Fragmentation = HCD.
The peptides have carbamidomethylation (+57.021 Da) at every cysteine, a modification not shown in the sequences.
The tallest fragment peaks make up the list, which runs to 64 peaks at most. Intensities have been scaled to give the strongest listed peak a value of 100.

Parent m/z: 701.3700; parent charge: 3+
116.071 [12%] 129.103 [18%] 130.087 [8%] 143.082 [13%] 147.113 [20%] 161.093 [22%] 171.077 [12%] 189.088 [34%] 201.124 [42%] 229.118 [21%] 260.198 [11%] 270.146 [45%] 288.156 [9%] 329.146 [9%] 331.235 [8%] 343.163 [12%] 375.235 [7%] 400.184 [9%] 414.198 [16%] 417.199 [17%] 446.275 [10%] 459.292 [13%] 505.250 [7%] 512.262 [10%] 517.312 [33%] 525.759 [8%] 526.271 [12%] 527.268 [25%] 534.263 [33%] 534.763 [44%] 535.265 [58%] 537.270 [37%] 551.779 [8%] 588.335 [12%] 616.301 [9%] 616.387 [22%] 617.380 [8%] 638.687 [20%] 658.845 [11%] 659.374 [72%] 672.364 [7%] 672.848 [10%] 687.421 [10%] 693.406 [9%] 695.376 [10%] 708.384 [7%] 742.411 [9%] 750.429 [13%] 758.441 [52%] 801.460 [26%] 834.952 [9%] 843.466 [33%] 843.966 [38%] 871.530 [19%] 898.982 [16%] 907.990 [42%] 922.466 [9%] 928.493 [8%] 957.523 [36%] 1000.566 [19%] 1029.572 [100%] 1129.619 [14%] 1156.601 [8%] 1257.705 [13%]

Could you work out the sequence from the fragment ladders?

Precursor neutral mass is 2101.088 Da (m/z 701.3700, charge state 3+).

The y-ion series, read from the C-terminus, with a start of 19.018 (water plus a proton):
y1 147.113: +128.095 = K
y2 260.198: +113.085 = L/I
y3 331.235: +71.037 = A
y4 459.292: +128.057 = Q
y5 588.335: +129.043 = E
y6 659.374: +71.039 = A
y7 758.441: +99.067 = V
y8 871.530: +113.089 = L/I
y9 1000.566: +129.036 = E
y10 1129.619: +129.053 = E
y11 1257.705: +128.086 = K
Spacing between the final y ion and MH+: 844.39 = unidentified residues

The b series goes from the N-terminus, and its starting value is a proton (1.007):
b2 189.088: +188.081 = a gap that could be G + M, or S + T
b3 288.156: +99.068 = V
b4 417.199: +129.043 = E

From b 417.199, y 1257.705 and the neutral mass: 428.20 = unidentified residues

What the steps support is {188.081}VE{428.20}KEELVAEQALK; they leave the rest open. L = Leu or Ile.

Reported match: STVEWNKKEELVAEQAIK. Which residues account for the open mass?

ST weighs 188.080, for the gap of 188.081.
WNK weighs 428.217, for the gap of 428.20.
Calculated mass 2101.106 Da; observed 2101.088 Da.

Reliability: 90%
Peak annotations: 129.103 (y1-H2O), 130.087 (y1-NH3), 147.113 (y1), 161.093 (a2), 171.077 (b2-H2O), 189.088 (b2), 201.124 (TV internal), 229.118 (VE internal), 260.198 (y2), 270.146 (b3-H2O), 288.156 (b3), 329.146 (AEQ internal), 331.235 (y3), 400.184 (AEQA internal), 417.199 (b4), 459.292 (y4), 551.779 (b9²⁺), 588.335 (y5), 616.301 (b10²⁺), 638.687 (y16³⁺), 659.374 (y6), 672.364 (y17³⁺), 672.848 (b11²⁺), 693.406 (y12²⁺), 695.376 (prec-H2O³⁺), 750.429 (y13²⁺), 758.441 (y7), 834.952 (y14-NH3²⁺), 843.466 (y14²⁺), 843.966 (y14²⁺ isotope), 871.530 (y8), 898.982 (y15-H2O²⁺), 907.990 (y15²⁺), 957.523 (y16²⁺), 1000.566 (y9), 1129.619 (y10), 1257.705 (y11)